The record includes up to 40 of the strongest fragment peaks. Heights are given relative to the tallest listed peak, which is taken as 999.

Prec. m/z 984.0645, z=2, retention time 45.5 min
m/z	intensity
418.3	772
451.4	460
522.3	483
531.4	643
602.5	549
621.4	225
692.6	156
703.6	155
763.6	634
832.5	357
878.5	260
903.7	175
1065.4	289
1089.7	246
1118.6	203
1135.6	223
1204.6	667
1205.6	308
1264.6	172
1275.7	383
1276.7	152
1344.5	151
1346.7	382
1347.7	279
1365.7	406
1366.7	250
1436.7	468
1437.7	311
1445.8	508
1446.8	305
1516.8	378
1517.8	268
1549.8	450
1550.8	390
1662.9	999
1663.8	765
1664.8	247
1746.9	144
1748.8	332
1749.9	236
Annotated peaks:
mz,ion
451.4,y1
522.3,y2
621.4,y3
692.6,y4
763.6,y5
878.5,y6
1135.6,y8
1264.6,y9
1365.7,y10
1436.7,y11
1549.8,y12
418.3,b1
531.4,b2
602.5,b3
703.6,b4
832.5,b5
1089.7,b7
1204.6,b8
1275.7,b9
1346.7,b10
1445.8,b11
1516.8,b12
1118.6,y8-NH3
1205.6,b8 13C
1276.7,b9 13C
1366.7,y10 13C
1437.7,y11 13C
1446.8,b11 13C
1517.8,b12 13C
1550.8,y12 13C
Assignment: [+304.2054]-LLATEQEDAAVAK[+304.2054]
Reliability: very strong, 99%
Modifications: an iTRAQ 8-plex tag on the N-terminus and an iTRAQ 8-plex tag on K13 | Calculated mass: 1966.1196 Da | Mass error: -2.6 ppm | Share of listed intensity explained: 76% | Bonds covered: 11 of 12 | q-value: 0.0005 | Residues whose order the peaks leave open: Q6-E7

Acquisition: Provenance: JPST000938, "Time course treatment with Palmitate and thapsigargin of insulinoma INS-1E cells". Taxon: Rattus rattus. Sample conditions: material: INS-1E insulinoma cells; strain: INS-1E. Enzymatic digestion was performed using trypsin. The spectra come from LTQ Orbitrap Velos, and fragmentation was by CID. Fragment tolerance: 0.5 m/z.